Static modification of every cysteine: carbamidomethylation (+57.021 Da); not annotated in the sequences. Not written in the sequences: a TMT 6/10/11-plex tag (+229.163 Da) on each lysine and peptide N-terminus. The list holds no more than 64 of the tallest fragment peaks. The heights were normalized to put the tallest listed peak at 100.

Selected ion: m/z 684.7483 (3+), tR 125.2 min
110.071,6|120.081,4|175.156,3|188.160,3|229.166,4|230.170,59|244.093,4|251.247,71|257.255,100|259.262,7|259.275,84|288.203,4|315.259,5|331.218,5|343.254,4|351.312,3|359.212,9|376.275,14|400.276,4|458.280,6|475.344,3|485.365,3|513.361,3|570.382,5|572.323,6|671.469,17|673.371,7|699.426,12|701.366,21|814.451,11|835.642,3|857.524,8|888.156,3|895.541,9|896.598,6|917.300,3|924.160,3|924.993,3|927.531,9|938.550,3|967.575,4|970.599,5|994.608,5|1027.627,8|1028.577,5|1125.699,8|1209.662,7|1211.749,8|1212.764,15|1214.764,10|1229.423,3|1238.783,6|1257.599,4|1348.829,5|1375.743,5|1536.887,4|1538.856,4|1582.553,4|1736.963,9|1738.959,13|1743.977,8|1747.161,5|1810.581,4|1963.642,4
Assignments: 376.275 [y1 +K]; 896.598 [y3 +YK]; 1125.699 [y5 +TQ]; 1238.783 [y6 +L]; 359.212 [b1 +E]; 458.280 [b2 +V]; 572.323 [b3 +N]; 701.366 [b4 +E]; 814.451 [b5 +L]; 927.531 [b6 +L]; 1028.577 [b7 +T]; 331.218 [a1]; 673.371 [a4]; 230.170 [tag ion]
Leading candidate: EVNELLTQYKK, probability 0.99
Calculated monoisotopic mass: 2051.2235 Da
Cleavages seen: 9 of 10
Neutral mass: 2051.223 Da

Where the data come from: Sample species: Mytilus galloprovincialis. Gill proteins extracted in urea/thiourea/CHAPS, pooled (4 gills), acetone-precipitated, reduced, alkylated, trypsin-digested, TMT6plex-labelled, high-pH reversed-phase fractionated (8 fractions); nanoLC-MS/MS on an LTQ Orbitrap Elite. Experimental condition: run type: fraction series; material: gills; mixed conditions: control, solvent control (acetone) and TDCPP 10 µg/L at 7 and 28 days; extract: high pH reversed-phase peptide fraction; fraction: fraction 6. Cleaved with trypsin. Data were collected on LTQ Orbitrap Elite.